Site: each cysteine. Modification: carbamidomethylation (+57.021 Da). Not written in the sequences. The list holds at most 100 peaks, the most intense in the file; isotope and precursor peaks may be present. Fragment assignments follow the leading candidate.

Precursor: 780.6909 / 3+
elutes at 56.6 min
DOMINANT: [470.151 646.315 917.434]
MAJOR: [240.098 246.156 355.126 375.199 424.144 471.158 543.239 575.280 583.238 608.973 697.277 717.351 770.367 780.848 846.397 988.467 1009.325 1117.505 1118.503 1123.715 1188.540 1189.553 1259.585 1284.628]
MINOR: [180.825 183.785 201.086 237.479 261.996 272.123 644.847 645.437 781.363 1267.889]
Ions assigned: y2 +AR 246.156 | y3 +E 375.199 | y5 +AE 575.280 | y6 +A 646.315 | y7 +A 717.351 | y8 +E 846.397 | y9 +A 917.434 | y10 +A 988.467 | y11 +E 1117.505 | y12 +A 1188.540 | y13 +A 1259.585 | b2 +(-17.03)-QQ 240.098 | b3 +D 355.126 | b4 +D 470.151 | b5 +L 583.238 | b7 +GG 697.277 | int(EA) 201.086 | int(EAA) 272.123 | b4 iso1 471.158 | y11 iso1 1118.503 | y12 iso1 1189.553
Best candidate: (-17.03)-QQDDLGGLEAAAAEAAEAAAEEAR [99%]
Mods: cyclisation to pyroglutamate on the N-terminus
Precursor mass error: -0.2 ppm
Backbone bonds with an ion: 16 of 23
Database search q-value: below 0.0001
Protein: Putative mitochondrial fusion protein (CTHT_0025000, G0S5P5)
Taxon: Chaetomium thermophilum
Measured neutral mass: 2339.051 Da
Stretches of unproven order: Q1-Q2, L8-A11, A20-E21, A23-R24

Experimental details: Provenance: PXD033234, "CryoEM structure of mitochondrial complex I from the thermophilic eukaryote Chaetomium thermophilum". The sample was obtained from Thermochaetoides thermophila. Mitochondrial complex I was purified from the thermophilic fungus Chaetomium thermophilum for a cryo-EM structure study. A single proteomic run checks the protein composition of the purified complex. The sample: material: purified mitochondrial complex I. Digest: trypsin. Measured on Orbitrap Fusion Lumos (HCD).